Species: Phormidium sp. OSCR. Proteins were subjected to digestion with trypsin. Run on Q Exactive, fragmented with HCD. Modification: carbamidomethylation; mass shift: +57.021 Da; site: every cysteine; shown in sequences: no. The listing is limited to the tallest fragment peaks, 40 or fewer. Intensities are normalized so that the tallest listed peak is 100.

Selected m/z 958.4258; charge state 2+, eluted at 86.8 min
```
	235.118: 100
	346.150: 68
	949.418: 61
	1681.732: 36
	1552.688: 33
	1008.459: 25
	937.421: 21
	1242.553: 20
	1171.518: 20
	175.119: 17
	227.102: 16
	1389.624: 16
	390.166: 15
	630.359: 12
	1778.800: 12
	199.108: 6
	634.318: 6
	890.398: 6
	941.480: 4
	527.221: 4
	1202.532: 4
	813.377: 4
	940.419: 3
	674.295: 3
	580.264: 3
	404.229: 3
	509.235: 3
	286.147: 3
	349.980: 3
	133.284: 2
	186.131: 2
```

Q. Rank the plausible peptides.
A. HPEYFAYASSETEQTR
P(correct): 99%

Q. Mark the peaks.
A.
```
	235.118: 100 b2
	346.150: 68 b3-H2O
	949.418: 61 precursor-H2O^2+
	1681.732: 36 y14
	1552.688: 33 y13
	1008.459: 25 y9
	937.421: 21 y8
	1242.553: 20 y11
	1171.518: 20 y10
	175.119: 17 y1
	227.102: 16 PE internal
	1389.624: 16 y12
	390.166: 15 PEY internal
	630.359: 12 none
	1778.800: 12 y15
	199.108: 6 PE-CO internal
	634.318: 6 y5
	890.398: 6 none
	941.480: 4 none
	527.221: 4 b4
	1202.532: 4 none
	813.377: 4 none
	940.419: 3 none
	674.295: 3 b5
	580.264: 3 none
	404.229: 3 y3
	509.235: 3 none
	286.147: 3 none
	349.980: 3 none
	133.284: 2 none
	186.131: 2 none
```

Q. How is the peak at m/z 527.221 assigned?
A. m/z 527.221, ion b4, the first 4 residues (HPEY), charge 1+.

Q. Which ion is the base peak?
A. Ion b2 is the peak at m/z 235.118: the first 2 residues (HP), charge 1+.